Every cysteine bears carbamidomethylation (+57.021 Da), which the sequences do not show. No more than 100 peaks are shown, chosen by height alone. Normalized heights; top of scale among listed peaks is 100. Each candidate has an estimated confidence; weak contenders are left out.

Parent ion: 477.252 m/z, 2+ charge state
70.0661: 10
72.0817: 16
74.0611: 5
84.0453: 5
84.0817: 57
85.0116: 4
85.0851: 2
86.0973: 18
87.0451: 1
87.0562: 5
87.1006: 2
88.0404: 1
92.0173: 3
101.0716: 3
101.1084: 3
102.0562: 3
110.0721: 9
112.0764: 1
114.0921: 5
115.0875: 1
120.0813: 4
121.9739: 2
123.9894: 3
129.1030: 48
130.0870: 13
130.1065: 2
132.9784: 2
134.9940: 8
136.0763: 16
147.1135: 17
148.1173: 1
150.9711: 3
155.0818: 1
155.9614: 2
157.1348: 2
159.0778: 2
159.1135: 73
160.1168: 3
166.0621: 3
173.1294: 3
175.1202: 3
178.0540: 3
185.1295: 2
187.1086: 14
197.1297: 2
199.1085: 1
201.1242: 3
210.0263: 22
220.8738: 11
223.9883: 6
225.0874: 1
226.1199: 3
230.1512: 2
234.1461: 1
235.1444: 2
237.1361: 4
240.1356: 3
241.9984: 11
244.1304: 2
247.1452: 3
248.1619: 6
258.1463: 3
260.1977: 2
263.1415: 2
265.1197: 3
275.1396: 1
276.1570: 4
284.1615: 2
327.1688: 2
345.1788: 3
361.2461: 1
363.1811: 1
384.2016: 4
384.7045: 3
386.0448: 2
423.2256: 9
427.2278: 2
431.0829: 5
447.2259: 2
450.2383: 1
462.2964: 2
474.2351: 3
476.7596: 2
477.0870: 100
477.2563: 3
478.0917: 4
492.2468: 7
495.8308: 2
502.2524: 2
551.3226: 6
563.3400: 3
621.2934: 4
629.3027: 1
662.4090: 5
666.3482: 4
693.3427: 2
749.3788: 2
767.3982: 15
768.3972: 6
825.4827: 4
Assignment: SVTDKFEK
Est. probability: 99%
Modified residues: none
Monoisotopic mass: 952.4866 Da
Matched intensity: 48%
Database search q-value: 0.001
Interpreted peaks: 159.1135 (a2), 84.0817 (imm K-NH3), 129.1030 (y1-H2O), 147.1135 (y1), 72.0817 (imm V), 767.3982 (y6), 187.1086 (b2), 130.0870 (y1-NH3), 423.2256 (y3), 492.2468 (internal TDKF), 768.3972 (y6 M+1), 551.3226 (y4), 74.0611 (imm T), 84.0453 (imm E-H2O), 666.3482 (y5), 384.2016 (y6^2), 120.0813 (imm F), 276.1570 (y2), 102.0562 (imm E), 345.1788 (internal TDK), 258.1463 (y2-H2O), 477.2563 (parent^2), 160.1168 (a2 M+1), 384.7045 (y6^2 M+1), 101.1084 (imm K), 327.1688 (internal TDK-H2O), 130.1065 (y1-H2O M+1), 85.0851 (imm K-NH3 M+1), 749.3788 (y6-H2O), 148.1173 (y1 M+1), 88.0404 (imm D)

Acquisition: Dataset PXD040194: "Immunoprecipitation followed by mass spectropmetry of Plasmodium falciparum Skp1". Sample species: Plasmodium falciparum 3D7. Protease for the digest: trypsin. Data were collected with HCD fragmentation on Q Exactive HF.